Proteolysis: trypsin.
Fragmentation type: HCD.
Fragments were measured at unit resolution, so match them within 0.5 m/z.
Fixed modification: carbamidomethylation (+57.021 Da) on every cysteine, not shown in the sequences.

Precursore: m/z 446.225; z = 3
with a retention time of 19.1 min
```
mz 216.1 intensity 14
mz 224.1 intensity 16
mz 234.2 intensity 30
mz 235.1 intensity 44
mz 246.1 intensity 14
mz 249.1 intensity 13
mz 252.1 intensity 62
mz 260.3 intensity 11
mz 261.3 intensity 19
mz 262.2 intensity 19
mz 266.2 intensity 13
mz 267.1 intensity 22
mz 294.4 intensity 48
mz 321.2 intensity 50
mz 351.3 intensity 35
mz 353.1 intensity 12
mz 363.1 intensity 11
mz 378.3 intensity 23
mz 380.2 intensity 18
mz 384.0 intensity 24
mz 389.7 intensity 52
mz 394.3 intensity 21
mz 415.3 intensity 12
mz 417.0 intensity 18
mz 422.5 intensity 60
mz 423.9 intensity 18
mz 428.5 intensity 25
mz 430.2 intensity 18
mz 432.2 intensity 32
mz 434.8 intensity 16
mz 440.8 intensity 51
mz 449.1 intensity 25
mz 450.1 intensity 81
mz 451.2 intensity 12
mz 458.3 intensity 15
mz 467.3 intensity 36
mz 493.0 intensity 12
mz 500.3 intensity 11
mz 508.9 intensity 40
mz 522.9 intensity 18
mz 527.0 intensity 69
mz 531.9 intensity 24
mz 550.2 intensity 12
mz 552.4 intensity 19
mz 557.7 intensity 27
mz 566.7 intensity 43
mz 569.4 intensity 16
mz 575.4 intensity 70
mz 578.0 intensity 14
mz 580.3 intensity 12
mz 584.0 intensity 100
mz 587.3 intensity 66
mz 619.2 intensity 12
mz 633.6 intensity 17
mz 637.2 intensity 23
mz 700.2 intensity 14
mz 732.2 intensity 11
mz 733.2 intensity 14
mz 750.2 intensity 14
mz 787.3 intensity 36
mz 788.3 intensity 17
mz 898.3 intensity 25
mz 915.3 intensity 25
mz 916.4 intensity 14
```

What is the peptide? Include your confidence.
AVNHQSLHESSK (prob. 99%)

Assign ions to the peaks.
216.1: y2-H2O | 234.2: y2 | 267.1: b3-H2O | 294.4: y5++ | 321.2: y3 | 389.7: y10+++ | 394.3: y7++ or a4 | 450.1: y4 | 451.2: y4 isotope | 458.3: y8++ | 508.9: b9++ | 527.0: y9++ | 550.2: b5 | 552.4: b10++ | 584.0: y10++ | 587.3: y5 | 633.6: y11++ | 637.2: b6 | 700.2: y6 | 750.2: b7 | 787.3: y7 | 788.3: y7 isotope | 915.3: y8 | 916.4: y8 isotope